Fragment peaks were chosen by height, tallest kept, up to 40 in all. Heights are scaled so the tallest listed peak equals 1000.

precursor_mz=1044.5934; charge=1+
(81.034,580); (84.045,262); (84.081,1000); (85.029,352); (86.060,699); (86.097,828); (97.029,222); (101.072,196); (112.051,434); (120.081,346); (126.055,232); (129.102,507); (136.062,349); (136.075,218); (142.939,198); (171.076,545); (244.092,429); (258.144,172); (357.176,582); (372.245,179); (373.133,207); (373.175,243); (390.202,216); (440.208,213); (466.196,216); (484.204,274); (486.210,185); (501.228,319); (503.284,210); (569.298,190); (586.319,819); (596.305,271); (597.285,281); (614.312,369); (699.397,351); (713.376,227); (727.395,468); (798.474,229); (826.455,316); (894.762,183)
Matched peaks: 258.144 b2 +KE, 501.228 b4 +DQ, 614.312 b5 +I, 727.395 b6 +L, 826.455 b7 +V, 484.204 b4-NH3, 596.305 b5-H2O, 597.285 b5-NH3, 586.319 a5, 699.397 a6, 798.474 a7, 357.176 int. DQI, 373.133 int. EDQ, 84.045 immonium E-H2O, 84.081 immonium K-NH3, 86.097 immonium L/I, 101.072 immonium Q
Top hit: KEDQILVSL
Reliability: very high, 99%
Could also be: nothing close
Chemical formula: C46H81N11O16 | Matched intensity: 49% | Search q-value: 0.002 | From protein: TBC1 domain family member 5 (TBC1D5, Q92609) | Protein's organism: Homo sapiens

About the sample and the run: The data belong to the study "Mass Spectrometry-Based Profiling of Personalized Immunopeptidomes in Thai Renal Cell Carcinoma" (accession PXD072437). Species: Homo sapiens. Recorded for this sample: material: kidney tumour tissue; clinical group: renal cell carcinoma; extract: HLA class I immunopeptides (W6/32 immunoprecipitation); fraction: 5. Digestion protocol: none (no protease). The measurements were made on Q Exactive HF.